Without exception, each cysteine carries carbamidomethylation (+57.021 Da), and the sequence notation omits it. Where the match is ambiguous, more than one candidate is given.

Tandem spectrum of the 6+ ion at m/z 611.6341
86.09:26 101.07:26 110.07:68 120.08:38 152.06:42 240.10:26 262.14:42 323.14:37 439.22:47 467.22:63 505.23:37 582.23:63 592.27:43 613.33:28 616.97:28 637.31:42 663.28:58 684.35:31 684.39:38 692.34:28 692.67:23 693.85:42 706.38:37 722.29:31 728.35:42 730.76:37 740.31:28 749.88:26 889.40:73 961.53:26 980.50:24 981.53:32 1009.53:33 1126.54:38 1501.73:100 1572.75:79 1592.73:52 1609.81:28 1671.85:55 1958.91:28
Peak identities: {"y2 +DK": 262.14, "y4 +EN": 505.23, "y5 +S": 592.27, "y6 +A": 663.28, "y8 +PE": 889.40, "y11(2+) +LRD": 637.31, "y12(2+) +I": 693.85, "y13 +D": 1501.73, "y14 +A": 1572.75, "y15 +V": 1671.85, "b14": 1609.81, "b5-NH3": 582.23, "b7-NH3": 740.31, "b12-H2O(2+)": 692.34, "b13-NH3(2+)": 728.35, "b14-NH3": 1592.73, "a1": 101.07, "Imm-H": 110.07}
Match: QAFHDASFMLRPAHQQQVADILRDPEASENDK
Assignment confidence: 90%
Modified residues: none; Molecular formula: C157H242N48O52S; Precursor mass error: +3.3 ppm; Intensity explained: 55%; Bond coverage: 11 of 31; Neutral mass: 3663.761 Da

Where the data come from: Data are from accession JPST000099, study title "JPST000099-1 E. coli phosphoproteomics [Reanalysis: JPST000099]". Organism of origin: Escherichia coli. Sample conditions: extract: phosphopeptide enrichment. Proteins were digested with trypsin. The experiment used TripleTOF 5600 as its mass spectrometer.